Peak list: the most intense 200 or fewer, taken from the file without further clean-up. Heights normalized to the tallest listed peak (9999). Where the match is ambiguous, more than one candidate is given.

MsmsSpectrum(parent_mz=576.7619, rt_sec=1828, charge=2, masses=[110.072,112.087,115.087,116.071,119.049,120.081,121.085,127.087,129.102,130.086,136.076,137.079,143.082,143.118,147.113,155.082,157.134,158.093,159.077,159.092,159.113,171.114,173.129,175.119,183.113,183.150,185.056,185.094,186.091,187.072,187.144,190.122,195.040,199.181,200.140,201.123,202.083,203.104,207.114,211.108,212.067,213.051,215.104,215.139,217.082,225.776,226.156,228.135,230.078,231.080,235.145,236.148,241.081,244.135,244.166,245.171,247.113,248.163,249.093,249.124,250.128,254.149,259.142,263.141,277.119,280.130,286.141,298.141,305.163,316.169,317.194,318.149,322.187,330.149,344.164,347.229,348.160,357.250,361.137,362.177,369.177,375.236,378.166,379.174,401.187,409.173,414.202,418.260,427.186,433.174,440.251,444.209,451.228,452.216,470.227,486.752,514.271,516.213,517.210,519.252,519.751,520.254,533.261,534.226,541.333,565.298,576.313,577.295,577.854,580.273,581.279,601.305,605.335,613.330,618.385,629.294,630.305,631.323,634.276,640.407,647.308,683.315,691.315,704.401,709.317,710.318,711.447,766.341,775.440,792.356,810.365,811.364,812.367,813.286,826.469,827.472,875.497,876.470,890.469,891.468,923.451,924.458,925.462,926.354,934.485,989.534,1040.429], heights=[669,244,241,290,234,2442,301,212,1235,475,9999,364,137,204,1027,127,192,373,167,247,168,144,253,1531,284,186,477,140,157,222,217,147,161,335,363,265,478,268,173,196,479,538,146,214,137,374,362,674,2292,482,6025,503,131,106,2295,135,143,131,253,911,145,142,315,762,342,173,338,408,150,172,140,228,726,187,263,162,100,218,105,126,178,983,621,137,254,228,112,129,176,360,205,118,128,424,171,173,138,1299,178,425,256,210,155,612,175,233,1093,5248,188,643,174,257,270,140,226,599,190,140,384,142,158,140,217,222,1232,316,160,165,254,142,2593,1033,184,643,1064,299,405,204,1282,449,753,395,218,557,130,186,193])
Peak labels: y(6) (810.365), immonium F (120.081), b(2) (230.078), y(1) (175.119), y(5) (709.317), y(6)+i (811.364), y(7) (923.451), y(2) (322.187), y(4) (580.273), b(2)-NH3 (213.051), b(2)+i (231.080), b(2)-H2O (212.067), a(2) (202.083), y(8)²⁺ (519.252), y(7)+i (924.458), y(1)-NH3 (158.093), y(5)+i (710.318), immonium F+i (121.085), y(8)²⁺+i (519.751), immonium R-NH3 (112.087), y(7)+2i (925.462), y(8)²⁺+2i (520.254), y(6)+2i (812.367), b(4)-NH3 (427.186), y(4)+i (581.279), y(2)-NH3 (305.163), y(6)-H2O (792.356), y(3) (451.228), b(4) (444.209)
What it could be:
1) DNITEEEFR: very high, 99%
PTMs: none | Chemical formula: C48H73N13O20 | Theoretical neutral mass: 1151.5095 Da | Error: -0.2 ppm | Matched intensity: 24% | Backbone bonds with an ion: 8 of 8 | Order taken from the database: none
Apparently also in the isolation window: YVDAVM[Oxidation]TIPK, 2+, precursor 576.80. Ions: y(1) (147.113), y(2) (244.166), b(2) (263.141), y(3) (357.250), b(3) (378.166), y(5) (605.335), y(6) (704.401), y(7) (775.440), y(8) (890.469), y(9) (989.534)

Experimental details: Taxonomy: Triticum aestivum. GFP-tagged wheat proteins TaRACK1B, TaSGT1 and TaHSP90 were transiently expressed in wheat protoplasts and immunoprecipitated to identify their co-purifying interacting proteins by LC-MS/MS. Each run holds the pull-down of one bait protein. Sample conditions: material: protoplasts; genotype: transient expression of TaSGT1-GFP; treatment: bait TaSGT1-GFP; time: 16 h after transfection; extract: immunoprecipitation eluate. Digestion protease: trypsin. The method of fragmentation was HCD.